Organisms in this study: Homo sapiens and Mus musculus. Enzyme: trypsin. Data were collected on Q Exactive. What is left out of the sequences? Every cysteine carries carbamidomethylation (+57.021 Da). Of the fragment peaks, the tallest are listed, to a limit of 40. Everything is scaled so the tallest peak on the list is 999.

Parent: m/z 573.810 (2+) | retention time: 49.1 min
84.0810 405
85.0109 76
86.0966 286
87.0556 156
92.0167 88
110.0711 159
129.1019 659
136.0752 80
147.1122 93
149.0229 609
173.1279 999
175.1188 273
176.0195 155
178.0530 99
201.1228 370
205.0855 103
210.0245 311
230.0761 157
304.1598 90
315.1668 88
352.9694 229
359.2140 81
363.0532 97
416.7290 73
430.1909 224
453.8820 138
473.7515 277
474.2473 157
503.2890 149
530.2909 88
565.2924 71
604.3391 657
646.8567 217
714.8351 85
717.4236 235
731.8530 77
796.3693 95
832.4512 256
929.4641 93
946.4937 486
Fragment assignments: y1+ (175.1188), y2+ (304.1598), y4+ (503.2890), y5+ (604.3391), y6+ (717.4236), y6++ (359.2140), y7+ (832.4512), y7++ (416.7290), y8+ (946.4937), y8++ (473.7515), y9++ (530.2909), b2+ (201.1228), b3+ (315.1668), b4+ (430.1909), y8-NH3+ (929.4641), a2+ (173.1279), prec-NH3++ (565.2924), internal ND (230.0761), imm. K-NH3 (84.0810), imm. L/I (86.0966), imm. N (87.0556)
Match: SLNDITAKER
Probability: 99%
Modified residues: none
Formula: C47H83N15O18
Monoisotopic mass: 1145.6041 Da
Backbone bonds with an ion: 8 of 9
Organism: Homo sapiens